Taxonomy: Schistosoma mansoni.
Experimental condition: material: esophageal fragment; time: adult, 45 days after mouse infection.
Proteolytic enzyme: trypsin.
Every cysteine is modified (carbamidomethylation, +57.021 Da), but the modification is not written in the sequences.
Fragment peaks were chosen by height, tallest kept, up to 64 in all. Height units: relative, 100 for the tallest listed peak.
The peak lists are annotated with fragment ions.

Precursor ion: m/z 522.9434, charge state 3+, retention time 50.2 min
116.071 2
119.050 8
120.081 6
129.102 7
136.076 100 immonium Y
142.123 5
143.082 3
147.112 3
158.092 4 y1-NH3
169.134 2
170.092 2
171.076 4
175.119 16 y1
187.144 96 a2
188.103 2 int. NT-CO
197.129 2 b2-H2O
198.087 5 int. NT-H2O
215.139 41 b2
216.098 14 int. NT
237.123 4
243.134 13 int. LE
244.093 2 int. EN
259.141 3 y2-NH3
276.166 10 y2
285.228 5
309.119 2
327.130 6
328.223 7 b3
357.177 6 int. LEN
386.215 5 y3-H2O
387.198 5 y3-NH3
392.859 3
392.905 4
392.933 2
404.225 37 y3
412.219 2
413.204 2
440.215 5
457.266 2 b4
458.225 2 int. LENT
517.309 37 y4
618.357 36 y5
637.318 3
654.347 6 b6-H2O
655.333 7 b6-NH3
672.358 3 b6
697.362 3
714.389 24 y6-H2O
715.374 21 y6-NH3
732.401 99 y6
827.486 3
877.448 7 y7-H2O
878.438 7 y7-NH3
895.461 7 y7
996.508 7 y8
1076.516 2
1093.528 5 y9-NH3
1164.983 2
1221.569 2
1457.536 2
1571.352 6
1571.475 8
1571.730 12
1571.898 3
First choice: TLLENTYNTLQTR
Confidence: almost certain
Monoisotopic mass: 1565.8049 Da; Explained intensity: 84%; Bond coverage: 11 of 12; Protein match: Putative alpha-actinin (A0A3Q0KE94); Protein positions: 337-349; Taxon: Schistosoma mansoni; Measured neutral mass: 1565.808 Da; Order not fixed by the main ion series: T1-L2